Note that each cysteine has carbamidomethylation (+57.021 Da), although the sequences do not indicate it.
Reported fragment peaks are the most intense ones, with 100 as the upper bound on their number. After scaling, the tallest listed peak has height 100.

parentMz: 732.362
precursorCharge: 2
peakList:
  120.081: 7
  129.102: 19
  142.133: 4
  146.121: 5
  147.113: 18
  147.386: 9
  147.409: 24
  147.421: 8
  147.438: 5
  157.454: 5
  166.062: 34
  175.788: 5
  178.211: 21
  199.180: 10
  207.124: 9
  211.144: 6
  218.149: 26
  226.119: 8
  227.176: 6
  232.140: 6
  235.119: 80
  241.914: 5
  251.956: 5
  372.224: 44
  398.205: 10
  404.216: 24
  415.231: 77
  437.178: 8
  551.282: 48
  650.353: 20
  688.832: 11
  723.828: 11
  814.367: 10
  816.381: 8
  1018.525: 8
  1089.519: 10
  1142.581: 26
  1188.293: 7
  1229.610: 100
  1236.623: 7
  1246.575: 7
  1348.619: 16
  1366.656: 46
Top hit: PHSDTYIVFGEAK
Reliability: confident, 99%
Molecular formula: C67H98N16O21 | Calculated monoisotopic mass: 1462.7092 Da | Matched intensity: 55% | Bonds covered: 9 of 12 | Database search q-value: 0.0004 | Neutral mass: 1462.709 Da | Specificity: one end was not made by the enzyme
Annotation: y1 147.113, y2 218.149, y4 404.216, y5 551.282, y6 650.353, y10 1142.581, y11 1229.610, y12 1366.656, b2 235.119, b4 437.178, b7 814.367, b11 1246.575, y1-H2O 129.102, a2 207.124, immonium F 120.081

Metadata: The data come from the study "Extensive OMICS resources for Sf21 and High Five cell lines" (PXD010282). Species in the dataset: Spodoptera frugiperda and Trichoplusia ni. Cleavage enzyme: trypsin. Where isotope peaks gave a fragment's charge, it was converted to its singly charged m/z.